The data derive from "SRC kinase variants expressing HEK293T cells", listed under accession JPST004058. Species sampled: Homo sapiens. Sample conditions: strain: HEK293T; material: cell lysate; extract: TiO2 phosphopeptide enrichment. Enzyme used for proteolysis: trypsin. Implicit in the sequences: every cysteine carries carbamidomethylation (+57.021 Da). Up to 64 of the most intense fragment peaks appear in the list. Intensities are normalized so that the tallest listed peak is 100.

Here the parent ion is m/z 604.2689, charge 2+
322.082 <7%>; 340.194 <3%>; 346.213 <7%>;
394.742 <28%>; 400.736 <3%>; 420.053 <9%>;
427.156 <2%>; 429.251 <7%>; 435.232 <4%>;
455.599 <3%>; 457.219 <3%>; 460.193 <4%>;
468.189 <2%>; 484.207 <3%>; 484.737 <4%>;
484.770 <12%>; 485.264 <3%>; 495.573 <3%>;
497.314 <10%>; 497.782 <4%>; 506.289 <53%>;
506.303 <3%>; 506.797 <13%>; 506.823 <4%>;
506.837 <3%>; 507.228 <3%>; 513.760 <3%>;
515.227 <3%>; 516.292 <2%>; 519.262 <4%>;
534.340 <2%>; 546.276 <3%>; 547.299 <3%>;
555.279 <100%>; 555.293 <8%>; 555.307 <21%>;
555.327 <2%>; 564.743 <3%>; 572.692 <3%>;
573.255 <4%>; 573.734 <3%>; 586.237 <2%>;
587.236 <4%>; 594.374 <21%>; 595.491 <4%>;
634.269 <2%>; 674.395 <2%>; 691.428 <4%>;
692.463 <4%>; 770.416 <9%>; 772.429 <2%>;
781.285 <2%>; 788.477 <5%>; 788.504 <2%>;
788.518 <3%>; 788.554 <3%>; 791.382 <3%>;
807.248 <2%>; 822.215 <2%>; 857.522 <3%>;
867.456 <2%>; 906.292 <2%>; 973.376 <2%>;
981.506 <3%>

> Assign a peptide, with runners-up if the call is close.
T[Phospho]AS[Phospho]PPPPPKR
Match confidence: 99%

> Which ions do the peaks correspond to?
- 322.082: b3-H3PO4
- 346.213: y6^2
- 394.742: y7^2
- 420.053: b3
- 429.251: y8-H3PO4^2
- 497.314: y4
- 513.760: y9^2
- 555.279: parent-H3PO4^2
- 594.374: y5
- 674.395: y6-NH3
- 691.428: y6
- 788.477: y7

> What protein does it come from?
Serine/arginine repetitive matrix protein 1 (SRRM1, Q8IYB3), residues 614 to 623.

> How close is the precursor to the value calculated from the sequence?
Compared with the calculated m/z (604.2672), the error amounts to +2.7 ppm.

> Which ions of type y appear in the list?
y4, y5, y6, y7 and y9.

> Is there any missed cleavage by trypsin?
1, namely after K9.